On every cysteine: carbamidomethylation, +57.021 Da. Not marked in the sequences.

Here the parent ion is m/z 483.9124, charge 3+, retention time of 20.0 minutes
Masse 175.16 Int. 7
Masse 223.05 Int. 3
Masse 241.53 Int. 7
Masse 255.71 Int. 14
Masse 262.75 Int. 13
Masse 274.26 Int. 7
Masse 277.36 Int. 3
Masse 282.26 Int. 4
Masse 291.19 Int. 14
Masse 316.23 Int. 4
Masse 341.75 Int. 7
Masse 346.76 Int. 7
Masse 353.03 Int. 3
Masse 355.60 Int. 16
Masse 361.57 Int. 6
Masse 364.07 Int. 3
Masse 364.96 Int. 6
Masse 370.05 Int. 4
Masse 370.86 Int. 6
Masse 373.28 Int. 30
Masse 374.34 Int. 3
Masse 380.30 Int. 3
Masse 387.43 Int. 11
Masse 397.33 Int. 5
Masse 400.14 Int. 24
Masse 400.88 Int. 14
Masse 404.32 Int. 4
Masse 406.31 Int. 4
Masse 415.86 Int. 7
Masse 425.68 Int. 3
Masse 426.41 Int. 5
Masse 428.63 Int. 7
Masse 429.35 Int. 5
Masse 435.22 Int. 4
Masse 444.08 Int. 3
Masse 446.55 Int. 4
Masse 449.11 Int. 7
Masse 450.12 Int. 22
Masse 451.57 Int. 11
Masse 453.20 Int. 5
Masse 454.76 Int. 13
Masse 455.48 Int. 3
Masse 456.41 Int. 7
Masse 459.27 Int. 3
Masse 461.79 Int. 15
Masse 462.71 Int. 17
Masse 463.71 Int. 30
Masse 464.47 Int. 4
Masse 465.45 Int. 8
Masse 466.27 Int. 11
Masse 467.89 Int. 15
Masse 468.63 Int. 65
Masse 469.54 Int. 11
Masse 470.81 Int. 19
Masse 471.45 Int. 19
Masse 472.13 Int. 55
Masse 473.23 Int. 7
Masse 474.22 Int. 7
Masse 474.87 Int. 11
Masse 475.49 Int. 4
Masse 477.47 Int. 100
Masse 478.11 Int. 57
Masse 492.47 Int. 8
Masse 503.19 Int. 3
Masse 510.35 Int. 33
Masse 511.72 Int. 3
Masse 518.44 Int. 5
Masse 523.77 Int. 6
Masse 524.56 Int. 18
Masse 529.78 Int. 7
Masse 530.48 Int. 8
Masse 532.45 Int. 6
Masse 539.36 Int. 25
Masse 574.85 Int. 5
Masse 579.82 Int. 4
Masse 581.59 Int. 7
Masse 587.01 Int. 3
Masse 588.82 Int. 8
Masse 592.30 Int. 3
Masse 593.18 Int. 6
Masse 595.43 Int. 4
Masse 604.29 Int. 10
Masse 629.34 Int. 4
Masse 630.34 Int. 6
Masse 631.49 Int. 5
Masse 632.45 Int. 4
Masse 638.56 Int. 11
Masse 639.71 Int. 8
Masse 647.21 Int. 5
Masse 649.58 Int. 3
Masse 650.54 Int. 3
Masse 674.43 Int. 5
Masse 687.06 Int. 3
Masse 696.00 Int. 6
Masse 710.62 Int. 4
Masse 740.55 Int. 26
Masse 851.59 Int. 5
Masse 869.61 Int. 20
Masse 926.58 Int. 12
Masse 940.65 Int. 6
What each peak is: 175.16 is y1 | 255.71 is b4++ | 262.75 is y4++ | 274.26 is y2 | 355.60 is b9+++ or b6++ | 370.86 is y6++ | 373.28 is b3 | 374.34 is b3 isotope | 387.43 is y3 | 463.71 is b8++ | 470.81 is y8++ | 478.11 is precursor-H2O+++ | 510.35 is b4 | 524.56 is y4 | 539.36 is y9++ | 638.56 is b11++ or y11-H2O++ | 740.55 is y6 | 869.61 is y7 | 926.58 is b8 | 940.65 is y8
Top candidate: RTDHAETDHLVR, probability 0.99
Molecular formula: C59H96N22O21
Calculated mass: 1448.7120 Da
Error: +2.3 ppm
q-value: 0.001
Organism: Rhizobium johnstonii
Stretches of unproven order: R1-D3, T7-D8

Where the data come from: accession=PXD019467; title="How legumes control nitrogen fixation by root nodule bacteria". Source species: Rhizobium johnstonii 3841. Experimental condition: strain: 3841; material: bacterial cells (nodule bacteroids mixed with free-living cells); mix: unlabelled pea nodule bacteroids vs 15N-labelled free-living cells (AMS with succinate). Cleaved with trypsin. Acquired on LTQ Orbitrap with CID. MS2 resolution: low (0.5 m/z tolerance).